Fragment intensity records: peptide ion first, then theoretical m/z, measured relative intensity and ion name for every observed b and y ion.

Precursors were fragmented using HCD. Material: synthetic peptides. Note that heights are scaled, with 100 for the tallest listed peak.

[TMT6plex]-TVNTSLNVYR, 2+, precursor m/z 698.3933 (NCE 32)
959.536:100.0 (b7)
1065.569:68.0 (y9)
175.119:67.0 (y1)
732.409:63.0 (b5)
966.500:58.0 (y8)
1058.604:54.0 (b8)
331.218:49.0 (b1)
1221.668:44.0 (b9)
845.493:40.0 (b6)
430.286:30.0 (b2)
645.377:27.0 (b4)
751.410:22.0 (y6)
544.329:21.0 (b3)
852.457:18.0 (y7)
338.182:12.0 (y2)
664.378:12.0 (y5)
551.294:10.0 (y4)
437.251:7.0 (y3)

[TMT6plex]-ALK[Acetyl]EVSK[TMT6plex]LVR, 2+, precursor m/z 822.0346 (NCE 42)
301.207:100.0 (b1)
175.119:52.0 (y1)
584.397:49.0 (b3)
713.440:40.0 (b4)
414.291:31.0 (b2)
930.630:17.0 (y6)
685.445:16.0 (b8(2+))
812.508:14.0 (b5)
628.903:13.0 (b7(2+))
1229.778:11.0 (y8)
1342.862:11.0 (y9)
1059.672:10.0 (y7)
899.540:9.0 (b6)
387.271:8.0 (y3)
831.561:7.0 (y5)
274.187:5.0 (y2)
671.935:5.0 (y9(2+))
744.529:4.0 (y4)

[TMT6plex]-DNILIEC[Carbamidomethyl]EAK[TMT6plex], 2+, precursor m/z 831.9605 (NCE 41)
459.240:100.0 (b2)
572.324:79.0 (b3)
345.197:70.0 (b1)
376.276:61.0 (y1)
685.408:58.0 (b4)
447.313:23.0 (y2)
736.386:14.0 (y4)
798.492:13.0 (b5)
865.429:13.0 (y5)
927.535:12.0 (b6)
576.355:11.0 (y3)
978.513:9.0 (y6)
1091.597:7.0 (y7)

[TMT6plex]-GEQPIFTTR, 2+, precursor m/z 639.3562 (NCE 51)
544.293:100.0 (b3)
416.234:73.0 (b2)
175.119:39.0 (y1)
287.192:24.0 (b1)
276.167:10.0 (y2)
641.346:10.0 (b4)
377.214:4.0 (y3)
524.283:4.0 (y4)
754.430:4.0 (b5)
734.420:3.0 (y6)
637.367:1.0 (y5)

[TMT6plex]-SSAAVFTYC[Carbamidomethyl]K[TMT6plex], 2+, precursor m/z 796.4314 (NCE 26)
947.486:100.0 (y5)
645.377:92.0 (b5)
546.308:71.0 (b4)
376.276:60.0 (y1)
792.445:46.0 (b6)
800.417:44.0 (y4)
1046.554:44.0 (y6)
893.493:38.0 (b7)
475.271:37.0 (b3)
1117.591:35.0 (y7)
536.306:33.0 (y2)
699.370:30.0 (y3)
317.202:24.0 (b1)
1275.661:24.0 (y9)
1216.587:22.0 (b9)
404.234:19.0 (b2)
1056.556:9.0 (b8)

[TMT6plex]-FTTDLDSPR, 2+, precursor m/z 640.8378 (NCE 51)
175.119:100.0 (y1)
359.204:68.0 (y3)
694.361:60.0 (b4)
377.239:36.0 (b1)
272.172:28.0 (y2)
478.286:17.0 (b2)
587.315:13.0 (y5)
579.334:7.0 (b3)

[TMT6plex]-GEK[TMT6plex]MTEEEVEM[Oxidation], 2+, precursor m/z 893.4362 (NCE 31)
696.858:100.0 (b8(2+))
810.913:82.0 (b10(2+))
746.392:75.0 (b9(2+))
632.336:21.0 (b7(2+))
567.815:14.0 (b6(2+))
166.053:10.0 (y1)
295.096:8.0 (y2)
503.294:5.0 (b5(2+))
1392.708:5.0 (b8)
394.164:3.0 (y3)
416.234:3.0 (b2)
1134.623:3.0 (b6)
1263.666:3.0 (b7)
773.492:2.0 (b3)
904.533:2.0 (b4)
1491.776:2.0 (b9)
287.192:1.0 (b1)
1005.580:1.0 (b5)

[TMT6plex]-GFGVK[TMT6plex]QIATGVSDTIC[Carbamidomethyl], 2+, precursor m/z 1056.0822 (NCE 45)
179.048:100.0 (y1)
491.282:68.5 (b3)
630.397:48.0 (b8(2+))
590.350:46.6 (b4)
287.192:45.2 (b1)
434.260:31.5 (b2)
709.432:27.4 (b10(2+))
1075.666:24.7 (b6)
947.608:21.9 (b5)
292.133:19.2 (y2)
680.921:19.2 (b9(2+))
859.996:8.2 (b13(2+))
1188.750:8.2 (b7)
758.966:4.1 (b11(2+))
802.482:4.1 (b12(2+))
1259.788:4.1 (b8)
1360.835:1.4 (b9)

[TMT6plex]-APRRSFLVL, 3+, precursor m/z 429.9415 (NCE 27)
529.327:100.0 (b7(2+))
132.102:96.9 (y1)
578.861:81.2 (b8(2+))
231.170:31.2 (y2)
472.785:21.9 (b6(2+))
355.735:18.8 (b4(2+))
277.684:9.4 (b3(2+))
399.251:9.4 (b5(2+))
494.309:6.2 (y8(2+))
301.207:3.1 (b1)
734.456:3.1 (y6)

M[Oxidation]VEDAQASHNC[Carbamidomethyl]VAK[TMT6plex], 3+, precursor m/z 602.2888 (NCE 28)
779.878:100.0 (y12(2+))
715.356:42.0 (y11(2+))
247.111:23.0 (b2)
657.843:20.0 (y10(2+))
447.313:18.0 (y2)
558.295:17.0 (y8(2+))
829.412:13.0 (y13(2+))
376.154:12.0 (b3)
522.777:11.0 (y7(2+))
622.324:10.0 (y9(2+))
376.276:6.0 (y1)
491.181:6.0 (b4)
820.455:6.0 (y5)
479.261:4.0 (y6(2+))
546.381:4.0 (y3)
562.218:3.0 (b5)
630.243:3.0 (b11(2+))
706.412:3.0 (y4)

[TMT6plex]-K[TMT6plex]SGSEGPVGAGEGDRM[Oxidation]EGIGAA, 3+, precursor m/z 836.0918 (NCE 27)
600.853:100.0 (b8(2+))
664.882:68.0 (b10(2+))
474.282:60.4 (b5(2+))
843.939:60.4 (b14(2+))
757.914:43.4 (b12(2+))
629.364:41.5 (b9(2+))
502.792:32.1 (b6(2+))
820.398:22.6 (y8)
551.319:18.9 (b7(2+))
693.393:18.9 (b11(2+))
1178.511:17.0 (y12)
1145.081:15.1 (b19(2+))
992.447:13.2 (y10)
1306.569:11.3 (y14)
218.114:9.4 (y3)
751.849:9.4 (y16(2+))
786.425:9.4 (b13(2+))
1004.578:9.4 (b6)
1173.592:9.4 (b20(2+))
780.360:7.6 (y17(2+))
947.556:7.6 (b5)
1200.699:7.6 (b8)
161.092:5.7 (y2)
653.788:5.7 (y14(2+))
1060.028:5.7 (b17(2+))
1088.539:5.7 (b18(2+))
294.218:3.8 (b1(2+))
331.198:3.8 (y4)
366.244:3.8 (b3(2+))
388.219:3.8 (y5)
409.760:3.8 (b4(2+))
337.734:1.9 (b2(2+))

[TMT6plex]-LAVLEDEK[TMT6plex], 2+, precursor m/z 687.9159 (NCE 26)
505.318:100.0 (y2)
870.513:83.0 (b6)
513.360:64.0 (b3)
343.254:63.0 (b1)
862.472:63.0 (y5)
1032.578:54.0 (y7)
414.291:51.0 (b2)
749.388:37.0 (y4)
961.540:35.0 (y6)
626.444:34.0 (b4)
376.276:32.0 (y1)
620.345:30.0 (y3)
755.486:25.0 (b5)
999.556:18.0 (b7)